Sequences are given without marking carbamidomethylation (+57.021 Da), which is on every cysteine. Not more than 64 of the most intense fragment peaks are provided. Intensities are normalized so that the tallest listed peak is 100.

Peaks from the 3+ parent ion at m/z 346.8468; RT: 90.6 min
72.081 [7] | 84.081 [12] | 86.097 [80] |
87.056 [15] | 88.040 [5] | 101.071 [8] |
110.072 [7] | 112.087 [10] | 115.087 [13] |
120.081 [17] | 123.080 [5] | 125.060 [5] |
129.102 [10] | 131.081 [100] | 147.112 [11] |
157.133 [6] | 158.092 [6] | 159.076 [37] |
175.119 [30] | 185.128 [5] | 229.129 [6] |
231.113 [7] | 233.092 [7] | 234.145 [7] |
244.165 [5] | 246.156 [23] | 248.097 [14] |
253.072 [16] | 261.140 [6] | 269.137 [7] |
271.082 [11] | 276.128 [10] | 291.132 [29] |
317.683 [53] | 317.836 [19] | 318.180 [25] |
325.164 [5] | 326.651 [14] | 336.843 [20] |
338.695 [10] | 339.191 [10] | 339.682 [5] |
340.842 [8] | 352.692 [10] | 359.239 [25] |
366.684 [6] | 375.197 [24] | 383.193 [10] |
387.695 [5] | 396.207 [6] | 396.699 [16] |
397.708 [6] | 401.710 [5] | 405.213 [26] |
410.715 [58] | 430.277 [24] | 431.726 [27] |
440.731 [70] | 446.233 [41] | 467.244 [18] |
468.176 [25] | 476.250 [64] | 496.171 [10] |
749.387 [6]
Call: SAADIIALAR plus a calcium ion in place of two protons (+37.947 Da), site not determined [high]
Protein match: Dihydropyrimidinase-related protein 1 (Crmp1, P97427)
Location: 259-268
Taxon: Mus musculus
Observed mass: 1037.519 Da
Identified fragments:
72.081 [7] <?> | 84.081 [12] <?> | 86.097 [80] <imm L/I> |
87.056 [15] <?> | 88.040 [5] <?> | 101.071 [8] <?> |
110.072 [7] <?> | 112.087 [10] <imm R-NH3> | 115.087 [13] <?> |
120.081 [17] <?> | 123.080 [5] <?> | 125.060 [5] <?> |
129.102 [10] <?> | 131.081 [100] <a2+> | 147.112 [11] <?> |
157.133 [6] <internal IA-CO> | 158.092 [6] <y1-NH3+> | 159.076 [37] <b2+> |
175.119 [30] <y1+> | 185.128 [5] <internal IA> | 229.129 [6] <y2-NH3+> |
231.113 [7] <?> | 233.092 [7] <?> | 234.145 [7] <?> |
244.165 [5] <?> | 246.156 [23] <y2+> | 248.097 [14] <?> |
253.072 [16] <?> | 261.140 [6] <?> | 269.137 [7] <?> |
271.082 [11] <?> | 276.128 [10] <?> | 291.132 [29] <?> |
317.683 [53] <?> | 317.836 [19] <y9+++> | 318.180 [25] <?> |
325.164 [5] <?> | 326.651 [14] <?> | 336.843 [20] <?> |
338.695 [10] <?> | 339.191 [10] <?> | 339.682 [5] <?> |
340.842 [8] <p-H2O+++> | 352.692 [10] <?> | 359.239 [25] <y3+> |
366.684 [6] <?> | 375.197 [24] <?> | 383.193 [10] <?> |
387.695 [5] <?> | 396.207 [6] <y7-H2O++> | 396.699 [16] <y7-NH3++> |
397.708 [6] <?> | 401.710 [5] <?> | 405.213 [26] <y7++> |
410.715 [58] <?> | 430.277 [24] <y4+> | 431.726 [27] <y8-H2O++> |
440.731 [70] <y8++> | 446.233 [41] <?> | 467.244 [18] <y9-H2O++> |
468.176 [25] <a5+> | 476.250 [64] <y9++> | 496.171 [10] <b5+> |
749.387 [6] <?>

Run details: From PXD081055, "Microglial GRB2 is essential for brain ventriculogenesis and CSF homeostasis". The sample was obtained from Mus musculus. For digestion, trypsin was used. MS/MS on Q Exactive Plus, fragmentation by HCD.